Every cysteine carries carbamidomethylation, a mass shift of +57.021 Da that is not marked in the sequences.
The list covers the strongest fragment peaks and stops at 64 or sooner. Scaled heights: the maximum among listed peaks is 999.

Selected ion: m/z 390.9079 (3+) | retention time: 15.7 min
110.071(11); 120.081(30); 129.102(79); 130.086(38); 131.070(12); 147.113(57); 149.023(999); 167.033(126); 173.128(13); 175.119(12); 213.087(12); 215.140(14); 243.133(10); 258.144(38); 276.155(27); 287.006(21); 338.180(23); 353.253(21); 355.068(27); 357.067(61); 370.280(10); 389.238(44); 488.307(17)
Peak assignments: 147.113: y1, 276.155: y2, 389.238: y3, 488.307: y4, 129.102: b2++, 370.280: b3, 130.086: y1-NH3, 258.144: y2-H2O, 353.253: b3-NH3
Candidates, best first:
#1 KKIPDTVLEK (confidence 99%)
PTMs: none
Precursor error: -0.1 ppm
Matched intensity: 19%
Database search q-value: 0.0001
Species: Homo sapiens
Order not shown by the fragments: P4-T6

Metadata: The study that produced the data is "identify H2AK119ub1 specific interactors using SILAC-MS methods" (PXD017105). This one is from Homo sapiens. Proteins were subjected to digestion with trypsin. Instrument and fragmentation method: Q Exactive, HCD.